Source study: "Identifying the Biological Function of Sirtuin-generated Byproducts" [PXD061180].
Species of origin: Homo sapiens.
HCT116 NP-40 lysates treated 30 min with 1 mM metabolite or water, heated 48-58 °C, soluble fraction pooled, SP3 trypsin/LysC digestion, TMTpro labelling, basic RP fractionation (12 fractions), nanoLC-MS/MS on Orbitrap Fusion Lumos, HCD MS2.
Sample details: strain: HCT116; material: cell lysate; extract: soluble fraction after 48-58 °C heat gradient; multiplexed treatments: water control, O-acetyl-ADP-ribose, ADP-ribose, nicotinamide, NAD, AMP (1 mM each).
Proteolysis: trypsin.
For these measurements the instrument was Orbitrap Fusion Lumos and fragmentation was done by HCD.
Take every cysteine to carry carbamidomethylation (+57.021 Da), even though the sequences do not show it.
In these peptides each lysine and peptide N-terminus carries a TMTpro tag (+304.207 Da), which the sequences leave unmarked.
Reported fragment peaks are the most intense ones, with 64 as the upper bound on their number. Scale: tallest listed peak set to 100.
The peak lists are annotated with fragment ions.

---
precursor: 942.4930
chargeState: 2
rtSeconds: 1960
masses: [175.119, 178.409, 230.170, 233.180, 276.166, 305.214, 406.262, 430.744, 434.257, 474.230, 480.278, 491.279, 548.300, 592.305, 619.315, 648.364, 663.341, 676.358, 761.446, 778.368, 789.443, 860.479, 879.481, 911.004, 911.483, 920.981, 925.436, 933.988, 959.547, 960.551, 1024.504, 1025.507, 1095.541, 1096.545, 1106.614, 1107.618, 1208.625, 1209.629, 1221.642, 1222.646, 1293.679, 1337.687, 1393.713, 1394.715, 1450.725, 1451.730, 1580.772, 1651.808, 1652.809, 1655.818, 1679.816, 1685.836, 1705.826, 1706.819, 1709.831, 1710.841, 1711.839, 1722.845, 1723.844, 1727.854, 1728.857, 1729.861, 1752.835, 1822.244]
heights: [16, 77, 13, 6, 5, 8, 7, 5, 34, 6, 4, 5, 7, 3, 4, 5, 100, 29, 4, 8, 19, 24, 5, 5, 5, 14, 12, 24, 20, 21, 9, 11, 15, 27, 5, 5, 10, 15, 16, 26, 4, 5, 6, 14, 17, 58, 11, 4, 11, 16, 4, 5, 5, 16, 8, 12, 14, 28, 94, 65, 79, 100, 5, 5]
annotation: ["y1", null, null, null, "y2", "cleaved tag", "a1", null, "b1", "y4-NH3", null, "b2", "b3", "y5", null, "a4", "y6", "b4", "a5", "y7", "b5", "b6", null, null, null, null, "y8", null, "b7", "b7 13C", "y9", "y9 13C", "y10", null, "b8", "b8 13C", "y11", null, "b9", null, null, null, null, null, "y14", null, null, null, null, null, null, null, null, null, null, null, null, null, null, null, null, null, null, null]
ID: EGGQIAVFDATNTTR
Probability: 99%
Calculated mass: 1882.9709 Da | Precursor mass error: +0.3 ppm | Bonds covered: 12 of 14 | Protein match: 6-phosphofructo-2-kinase/fructose-2,6-bisphosphatase 3 (PFKFB3, Q16875) | Residues whose order the peaks leave open: T11-T13